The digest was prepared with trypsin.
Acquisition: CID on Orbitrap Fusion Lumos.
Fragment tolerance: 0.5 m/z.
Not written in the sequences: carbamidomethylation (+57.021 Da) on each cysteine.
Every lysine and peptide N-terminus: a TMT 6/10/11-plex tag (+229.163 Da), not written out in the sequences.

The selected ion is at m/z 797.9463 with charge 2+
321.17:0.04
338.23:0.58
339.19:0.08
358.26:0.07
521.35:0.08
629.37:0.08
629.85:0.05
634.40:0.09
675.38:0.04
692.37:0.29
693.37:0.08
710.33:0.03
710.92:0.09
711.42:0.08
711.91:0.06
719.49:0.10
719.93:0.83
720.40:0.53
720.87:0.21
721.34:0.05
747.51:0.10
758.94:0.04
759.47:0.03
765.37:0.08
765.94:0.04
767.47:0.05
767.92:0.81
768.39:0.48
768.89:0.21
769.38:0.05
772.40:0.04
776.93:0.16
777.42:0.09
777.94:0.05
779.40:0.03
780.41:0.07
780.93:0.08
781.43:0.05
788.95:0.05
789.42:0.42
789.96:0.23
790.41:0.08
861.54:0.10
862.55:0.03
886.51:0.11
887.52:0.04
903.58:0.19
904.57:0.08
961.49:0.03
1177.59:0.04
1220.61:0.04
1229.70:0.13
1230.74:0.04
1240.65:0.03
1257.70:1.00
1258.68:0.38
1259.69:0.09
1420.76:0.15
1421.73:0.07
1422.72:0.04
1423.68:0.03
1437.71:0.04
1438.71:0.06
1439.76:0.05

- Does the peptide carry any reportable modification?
  None to report.

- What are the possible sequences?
  QYLLRPQEYR [0.99]

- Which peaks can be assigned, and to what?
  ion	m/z
b8+	1257.70
y2+	338.23
b8+ isotope	1258.68
y5+	692.37
b5+	903.58
b9+	1420.76
a8+	1229.70
b5-NH3+	886.51
b4+	747.51
a4+	719.49
b9++	710.92
b3+	634.40
b2+	521.35
b8++	629.37
b5+ isotope	904.57
y5+ isotope	693.37
b9+ isotope	1421.73
b1+	358.26
precursor-H2O++	788.95
y9-NH3+	1220.61
b5-NH3+ isotope	887.52
y5-NH3+	675.38
y2-NH3+	321.17
b8-NH3+	1240.65
y7+	961.49

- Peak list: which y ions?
  y2, y5 and y7.